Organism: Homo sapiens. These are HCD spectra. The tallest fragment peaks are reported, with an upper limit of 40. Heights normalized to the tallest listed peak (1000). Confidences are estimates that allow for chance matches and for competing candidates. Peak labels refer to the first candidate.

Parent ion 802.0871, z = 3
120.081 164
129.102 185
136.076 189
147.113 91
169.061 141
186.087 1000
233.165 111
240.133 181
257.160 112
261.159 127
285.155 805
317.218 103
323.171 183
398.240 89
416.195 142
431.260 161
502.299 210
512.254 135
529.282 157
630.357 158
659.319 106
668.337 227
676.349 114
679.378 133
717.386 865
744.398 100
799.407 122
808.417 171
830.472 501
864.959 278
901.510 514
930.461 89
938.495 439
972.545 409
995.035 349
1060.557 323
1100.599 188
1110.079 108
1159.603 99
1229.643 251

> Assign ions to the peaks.
147.113 -> y1 +K, 317.218 -> y3 +GI, 431.260 -> y4 +N, 502.299 -> y5 +A, 630.357 -> y6 +Q, 717.386 -> y7 +S, 830.472 -> y8 +L, 901.510 -> y9 +A, 972.545 -> y10 +A, 1100.599 -> y11 +Q, 1229.643 -> y12 +E, 679.378 -> y13^2+ +K, 808.417 -> y15^2+ +EE, 864.959 -> y16^2+ +L, 938.495 -> y17^2+ +F, 995.035 -> y18^2+ +L, 1060.557 -> y19^2+ +M, 1110.079 -> y20^2+ +V, 186.087 -> b2 +AN, 285.155 -> b3 +V, 416.195 -> b4 +M, 529.282 -> b5 +L, 676.349 -> b6 +F, 129.102 -> y1-H2O, 799.407 -> y15-H2O^2+, 169.061 -> b2-NH3, 512.254 -> b5-NH3, 659.319 -> b6-NH3, 257.160 -> a3, 233.165 -> internal LF-CO, 261.159 -> internal LF, 120.081 -> immonium F

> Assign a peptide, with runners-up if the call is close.
ANVMLFLEEKEQAALSQANGIK
Probability: 0.99

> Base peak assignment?
m/z 186.087 corresponds to b2, i.e. the first 2 residues (AN), charge 1+.

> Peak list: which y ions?
y1, y3, y4, y5, y6, y7, y8, y9, y10, y11, y12, y13, y15, y16, y17, y18, y19 and y20.

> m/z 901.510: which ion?
m/z 901.510: y9, the last 9 residues (ALSQANGIK), charge 1+.

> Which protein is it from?
Tripartite motif-containing protein 16-like protein (TRIM16L, Q309B1), residues 15 to 36; the same sequence is also encoded elsewhere (other genes: 1).